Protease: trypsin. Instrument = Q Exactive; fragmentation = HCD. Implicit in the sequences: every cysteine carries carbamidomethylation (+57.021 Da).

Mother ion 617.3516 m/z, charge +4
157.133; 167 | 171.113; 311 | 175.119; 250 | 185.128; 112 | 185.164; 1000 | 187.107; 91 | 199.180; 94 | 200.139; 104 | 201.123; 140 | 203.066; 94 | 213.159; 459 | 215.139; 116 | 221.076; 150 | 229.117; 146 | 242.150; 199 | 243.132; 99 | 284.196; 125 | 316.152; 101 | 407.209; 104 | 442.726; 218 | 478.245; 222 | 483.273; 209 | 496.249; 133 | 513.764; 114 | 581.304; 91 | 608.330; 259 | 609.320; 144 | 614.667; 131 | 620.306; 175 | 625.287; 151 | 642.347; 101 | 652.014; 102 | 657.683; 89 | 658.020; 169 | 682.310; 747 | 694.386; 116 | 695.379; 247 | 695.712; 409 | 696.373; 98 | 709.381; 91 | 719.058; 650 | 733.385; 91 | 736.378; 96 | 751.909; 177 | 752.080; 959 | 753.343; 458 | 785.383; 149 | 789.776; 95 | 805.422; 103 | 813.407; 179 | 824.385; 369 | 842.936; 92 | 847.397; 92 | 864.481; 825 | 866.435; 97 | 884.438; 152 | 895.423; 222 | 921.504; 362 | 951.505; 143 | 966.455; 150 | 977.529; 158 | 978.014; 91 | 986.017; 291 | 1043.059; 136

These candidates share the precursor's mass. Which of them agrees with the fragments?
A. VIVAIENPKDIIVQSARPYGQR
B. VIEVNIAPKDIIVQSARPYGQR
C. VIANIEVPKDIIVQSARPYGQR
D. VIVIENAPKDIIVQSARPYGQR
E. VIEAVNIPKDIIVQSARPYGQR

Chosen: A (VIVAIENPKDIIVQSARPYGQR). Totals of matched b and y ions: 15 for A, 9 for B, 10 for C, 10 for D and 9 for E.

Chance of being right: 99%
Fragment matches:
  157.133 internal AI-CO
  171.113 internal VA
  175.119 y1
  185.128 internal AI
  185.164 a2
  201.123 internal DI-CO
  213.159 b2
  215.139 internal IE-CO
  229.117 internal DI
  243.132 internal IE
  284.196 internal IVA
  581.304 y10(2+)
  614.667 y16(3+)
  620.306 y5
  657.683 y17(3+)
  658.020 y17(3+) 13C
  694.386 y12(2+)
  695.379 y18(3+)
  695.712 y18(3+) 13C
  719.058 y19(3+)
  751.909 y13(2+)
  752.080 y20(3+)
  789.776 y21(3+)
  864.481 y15(2+)
  921.504 y16(2+)
  986.017 y17(2+)